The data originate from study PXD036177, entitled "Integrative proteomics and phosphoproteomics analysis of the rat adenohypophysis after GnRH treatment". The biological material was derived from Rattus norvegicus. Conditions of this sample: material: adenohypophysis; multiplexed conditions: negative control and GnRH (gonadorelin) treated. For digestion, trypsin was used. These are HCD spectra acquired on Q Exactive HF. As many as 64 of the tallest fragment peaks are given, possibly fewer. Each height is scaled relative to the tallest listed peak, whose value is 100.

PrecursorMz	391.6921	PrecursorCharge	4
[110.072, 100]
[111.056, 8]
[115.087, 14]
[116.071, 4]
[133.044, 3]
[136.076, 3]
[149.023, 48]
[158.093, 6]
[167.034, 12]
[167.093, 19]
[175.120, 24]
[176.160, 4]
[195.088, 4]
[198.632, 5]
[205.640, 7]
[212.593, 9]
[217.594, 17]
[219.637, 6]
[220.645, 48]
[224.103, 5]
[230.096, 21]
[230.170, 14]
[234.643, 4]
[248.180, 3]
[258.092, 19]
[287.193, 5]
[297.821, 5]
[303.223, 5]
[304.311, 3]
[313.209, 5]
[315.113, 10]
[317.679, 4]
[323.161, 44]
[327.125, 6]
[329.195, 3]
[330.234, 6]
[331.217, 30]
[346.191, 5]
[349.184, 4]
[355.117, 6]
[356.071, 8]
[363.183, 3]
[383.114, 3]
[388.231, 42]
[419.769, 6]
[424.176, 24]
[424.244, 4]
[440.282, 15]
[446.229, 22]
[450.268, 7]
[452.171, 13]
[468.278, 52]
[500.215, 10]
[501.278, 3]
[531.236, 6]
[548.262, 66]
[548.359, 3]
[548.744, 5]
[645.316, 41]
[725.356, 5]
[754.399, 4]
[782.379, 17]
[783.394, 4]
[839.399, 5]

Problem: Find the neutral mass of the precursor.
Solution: Neutral mass = 4 × (m/z − 1.00728) = 1562.739 Da.

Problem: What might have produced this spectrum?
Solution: [+229.1629]-THPC[+57.0215]GHPC[+57.0215]GGVR
Assignment confidence: 0.99
Close rivals: none found

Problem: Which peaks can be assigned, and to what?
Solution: 175.120 = y1; 388.231 = y4; 548.262 = y5; 645.316 = y6; 323.161 = y6^2; 839.399 = y8; 500.215 = y9^2; 548.744 = y10^2; 331.217 = b1; 468.278 = b2; 234.643 = b2^2; 725.356 = b4; 363.183 = b4^2; 782.379 = b5; 158.093 = y1-17; 531.236 = y5-17; 450.268 = b2-18; 303.223 = a1; 440.282 = a2; 167.093 = int GH-28; 195.088 = int GH; 230.096 = int PC[+57.0215]-28; 258.092 = int PC[+57.0215]; 315.113 = int PC[+57.0215]G; 355.117 = int C[+57.0215]GH; 452.171 = int HPC[+57.0215]G; 110.072 = Imm-H; 133.044 = Imm-C(cam); 230.170 = intact tag